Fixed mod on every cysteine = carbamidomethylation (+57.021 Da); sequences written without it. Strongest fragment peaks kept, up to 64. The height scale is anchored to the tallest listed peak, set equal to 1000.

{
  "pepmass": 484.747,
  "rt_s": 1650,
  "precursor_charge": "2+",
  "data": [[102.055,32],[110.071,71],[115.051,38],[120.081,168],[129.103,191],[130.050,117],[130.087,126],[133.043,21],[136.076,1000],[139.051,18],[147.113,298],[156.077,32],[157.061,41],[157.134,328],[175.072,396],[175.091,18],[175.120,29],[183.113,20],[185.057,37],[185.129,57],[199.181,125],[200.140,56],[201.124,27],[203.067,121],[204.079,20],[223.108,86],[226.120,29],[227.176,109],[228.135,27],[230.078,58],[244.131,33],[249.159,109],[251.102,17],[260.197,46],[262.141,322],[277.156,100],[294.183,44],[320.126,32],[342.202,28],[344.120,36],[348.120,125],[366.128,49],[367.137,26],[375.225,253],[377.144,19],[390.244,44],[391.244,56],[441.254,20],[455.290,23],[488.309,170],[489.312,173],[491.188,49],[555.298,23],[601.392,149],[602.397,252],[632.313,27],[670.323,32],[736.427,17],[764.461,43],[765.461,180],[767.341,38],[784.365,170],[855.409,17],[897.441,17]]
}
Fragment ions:
y1 +K	147.113
y2 +F	294.183
y3 +F	441.254
y4 +N	555.298
y5 +D	670.323
y6 +N	784.365
y7 +L	897.441
b2 +AL	185.129
y1-H2O	129.103
y1-NH3	130.087
y2-NH3	277.156
y6-NH3	767.341
a2	157.134
internal NDN	344.120
internal NDNF	491.188
imm F	120.081
Match: ALNDNFFK
Estimated probability: 0.99
Modified residues: none | Chemical formula: C45H65N11O13 | Matched intensity: 26% | Backbone bonds with an ion: 7 of 7 | Precursor neutral mass: 967.479 Da | Cleavage: one end was not made by the enzyme

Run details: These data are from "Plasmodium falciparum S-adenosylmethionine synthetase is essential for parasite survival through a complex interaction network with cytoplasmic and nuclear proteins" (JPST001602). Digested with trypsin. Fragmentation type: HCD.